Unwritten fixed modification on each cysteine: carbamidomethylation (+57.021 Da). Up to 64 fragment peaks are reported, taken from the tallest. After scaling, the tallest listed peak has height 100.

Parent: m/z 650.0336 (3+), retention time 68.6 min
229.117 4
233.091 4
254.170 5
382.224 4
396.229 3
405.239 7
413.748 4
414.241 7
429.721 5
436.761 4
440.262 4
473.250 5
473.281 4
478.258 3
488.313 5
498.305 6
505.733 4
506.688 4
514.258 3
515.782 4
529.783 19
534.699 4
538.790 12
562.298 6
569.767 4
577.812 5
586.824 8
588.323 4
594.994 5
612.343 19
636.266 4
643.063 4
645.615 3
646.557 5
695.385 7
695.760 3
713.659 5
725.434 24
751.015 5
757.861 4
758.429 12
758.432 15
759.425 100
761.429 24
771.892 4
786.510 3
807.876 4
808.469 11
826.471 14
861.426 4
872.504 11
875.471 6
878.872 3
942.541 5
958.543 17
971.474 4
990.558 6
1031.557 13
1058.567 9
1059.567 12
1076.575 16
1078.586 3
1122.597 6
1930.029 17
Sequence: LREVNITYSLPSSLVQ(+0.98)K [strong, 85%]
PTMs: deamidation on Q16 | Chemical formula: C87H146N22O28 | Intensity explained: 51% | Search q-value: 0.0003 | Source protein: SusC-like TonB-dependent receptor (Fjoh_0403, A5FMY7) | Position in protein: 1008-1024 | Taxon: Flavobacterium johnsoniae | Residues whose order the peaks leave open: L1-V4, Y8-S9, P11-S13, L14-K17
Ion assignments:
229.117	int EV
413.748	b7++
436.761	y8++
488.313	y4
498.305	b4
529.783	b9-H2O++
538.790	b9++
586.824	b10-NH3++
612.343	b5
725.434	b6
759.425	y7
808.469	b7-H2O
826.471	b7
872.504	y8
1058.567	b9-H2O
1059.567	b9-NH3
1076.575	b9
1122.597	y10

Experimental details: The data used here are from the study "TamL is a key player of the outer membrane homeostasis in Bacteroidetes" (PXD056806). Organism: Flavobacterium johnsoniae. Sample conditions: medium: CYE medium. The protein sample was treated with trypsin for digestion. Run on timsTOF Pro.